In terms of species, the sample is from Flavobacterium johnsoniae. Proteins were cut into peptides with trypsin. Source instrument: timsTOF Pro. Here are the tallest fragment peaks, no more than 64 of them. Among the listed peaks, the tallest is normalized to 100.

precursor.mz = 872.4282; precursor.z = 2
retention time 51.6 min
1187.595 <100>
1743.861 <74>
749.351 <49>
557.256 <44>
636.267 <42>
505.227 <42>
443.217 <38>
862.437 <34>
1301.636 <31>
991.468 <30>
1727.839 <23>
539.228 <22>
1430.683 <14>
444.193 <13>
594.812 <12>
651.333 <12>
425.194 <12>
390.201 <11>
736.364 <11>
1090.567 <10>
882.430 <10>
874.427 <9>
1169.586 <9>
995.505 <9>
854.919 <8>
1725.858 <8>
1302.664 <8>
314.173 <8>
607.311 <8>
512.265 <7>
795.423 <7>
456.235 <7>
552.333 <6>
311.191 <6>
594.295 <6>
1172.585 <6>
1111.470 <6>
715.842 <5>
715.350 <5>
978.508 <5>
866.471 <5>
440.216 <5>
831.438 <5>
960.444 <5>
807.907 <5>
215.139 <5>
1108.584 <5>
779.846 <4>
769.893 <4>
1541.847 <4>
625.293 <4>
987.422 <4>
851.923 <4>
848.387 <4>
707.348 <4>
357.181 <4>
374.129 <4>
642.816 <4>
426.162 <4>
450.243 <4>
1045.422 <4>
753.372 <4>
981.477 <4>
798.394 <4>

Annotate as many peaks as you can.
| m/z | ion |
|---|---|
| 390.201 | y4 |
| 505.227 | y5 +N(deam) |
| 636.267 | y6 +M |
| 749.351 | y7 +L |
| 862.437 | y8 +L |
| 991.468 | y9 +E |
| 1187.595 | y11 +PV |
| 594.295 | y11^2+ |
| 1301.636 | y12 +N |
| 651.333 | y12^2+ |
| 1430.683 | y13 +E |
| 715.842 | y13^2+ |
| 807.907 | y15^2+ +AL |
| 314.173 | b3 +EAL |
| 443.217 | b4 +E |
| 557.256 | b5 +N |
| 753.372 | b7 +PV |
| 882.430 | b8 +E |
| 995.505 | b9 +L |
| 1108.584 | b10 +L |
| 1169.586 | y11-H2O |
| 642.816 | y12-NH3^2+ |
| 736.364 | b7-NH3 |
| 1090.567 | b10-H2O |
| 440.216 | internal ENPV |

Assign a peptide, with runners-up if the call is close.
EALENPVELLMN(deam)GDAK
Assignment confidence: secure

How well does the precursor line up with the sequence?
Calculation gives m/z 872.4271, hence an error of +1.2 ppm.

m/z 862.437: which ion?
m/z 862.437 is identified as y8, representing the last 8 residues (LLMNGDAK), charge 1+.

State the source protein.
Dihydrolipoyllysine-residue succinyltransferase component of 2-oxoglutarate dehydrogenase complex (BKM63_07220, A0A1J7CAC7), residues 396 to 411 (not unique: other genes encoding it, 1).

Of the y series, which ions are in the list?
y4, y5, y6, y7, y8, y9, y11, y12, y13 and y15.